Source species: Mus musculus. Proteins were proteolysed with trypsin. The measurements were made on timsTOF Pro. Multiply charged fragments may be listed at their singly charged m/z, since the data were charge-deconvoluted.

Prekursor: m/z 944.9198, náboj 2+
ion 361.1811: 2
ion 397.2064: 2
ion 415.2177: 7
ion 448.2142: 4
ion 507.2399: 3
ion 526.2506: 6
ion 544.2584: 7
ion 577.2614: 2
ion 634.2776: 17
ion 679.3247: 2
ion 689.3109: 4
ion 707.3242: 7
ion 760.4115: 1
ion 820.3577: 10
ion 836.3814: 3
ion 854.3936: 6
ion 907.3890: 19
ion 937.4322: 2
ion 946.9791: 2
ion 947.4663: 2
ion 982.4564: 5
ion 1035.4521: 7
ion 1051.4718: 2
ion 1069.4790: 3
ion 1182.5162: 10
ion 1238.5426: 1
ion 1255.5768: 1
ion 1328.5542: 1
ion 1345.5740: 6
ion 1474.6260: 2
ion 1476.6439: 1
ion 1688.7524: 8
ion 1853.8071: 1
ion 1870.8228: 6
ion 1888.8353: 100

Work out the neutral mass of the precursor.
A neutral mass of 1887.825 Da follows from (m/z − 1.00728) × 2.

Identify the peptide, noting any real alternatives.
1. EAK(+86.04)EYFQSWGESGER | 90%

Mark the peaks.
1888.8353 -> precursor | 907.3890 -> y8 | 634.2776 -> y6 | 1182.5162 -> y10 | 820.3577 -> y7 | 1688.7524 -> y13 | 707.3242 -> b5 | 1035.4521 -> y9 | 544.2584 -> b4 | 415.2177 -> b3 | 854.3936 -> b6 | 1345.5740 -> y11 | 526.2506 -> b4-18 | 982.4564 -> b7 | 448.2142 -> y4 | 689.3109 -> b5-18 | 836.3814 -> b6-18 | 1069.4790 -> b8 | 1474.6260 -> y12 | 577.2614 -> y5 | 361.1811 -> y3 | 1051.4718 -> b8-18 | 397.2064 -> b3-18 | 679.3247 -> a5 | 1255.5768 -> b9 | 1238.5426 -> b9-17 | 1328.5542 -> y11-17

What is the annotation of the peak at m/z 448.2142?
m/z 448.2142 corresponds to y4, i.e. the last 4 residues (SGER), charge 1+.

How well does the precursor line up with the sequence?
The calculated m/z comes out at 944.9210, for an error of -1.3 ppm.